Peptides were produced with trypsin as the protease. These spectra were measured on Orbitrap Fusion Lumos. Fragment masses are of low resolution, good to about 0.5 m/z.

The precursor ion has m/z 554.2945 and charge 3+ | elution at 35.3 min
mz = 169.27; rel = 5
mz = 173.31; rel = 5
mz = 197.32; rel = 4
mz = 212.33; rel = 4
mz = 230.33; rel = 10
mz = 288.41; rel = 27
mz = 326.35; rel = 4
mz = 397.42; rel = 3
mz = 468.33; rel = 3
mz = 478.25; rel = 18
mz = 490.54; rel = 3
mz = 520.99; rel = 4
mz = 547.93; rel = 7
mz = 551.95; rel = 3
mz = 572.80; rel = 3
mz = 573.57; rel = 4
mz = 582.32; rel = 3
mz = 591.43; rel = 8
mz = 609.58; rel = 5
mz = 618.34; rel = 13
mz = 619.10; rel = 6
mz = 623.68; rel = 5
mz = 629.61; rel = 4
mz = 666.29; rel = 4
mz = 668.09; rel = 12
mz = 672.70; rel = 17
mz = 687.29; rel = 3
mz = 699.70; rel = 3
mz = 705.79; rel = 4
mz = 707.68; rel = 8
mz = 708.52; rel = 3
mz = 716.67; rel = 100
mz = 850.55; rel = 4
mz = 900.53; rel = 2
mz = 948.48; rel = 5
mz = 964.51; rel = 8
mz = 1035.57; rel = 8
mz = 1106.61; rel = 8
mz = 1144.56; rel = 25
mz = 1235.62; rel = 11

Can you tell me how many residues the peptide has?
15 amino acid residues.

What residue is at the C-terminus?
R = arginine.

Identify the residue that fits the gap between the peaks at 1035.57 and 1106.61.
The gap is 71.04, which matches alanine (A), residue mass 71.04.

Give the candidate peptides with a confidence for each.
TKPVEAANMKTSDIR (99%)

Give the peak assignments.
b2 at 230.33, y2 at 288.41, b8-H2O 2+ at 397.42, y13 3+ at 478.25, y5 at 591.43, y11 2+ at 618.34, y12 2+ at 668.09, y13 2+ at 716.67, y7 at 850.55, y8 at 964.51, y9 at 1035.57, y10 at 1106.61, y11 at 1235.62

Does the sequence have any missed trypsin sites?
Count: 1. Location: after K10.

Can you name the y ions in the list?
y2, y5, y7, y8, y9, y10, y11, y12 and y13.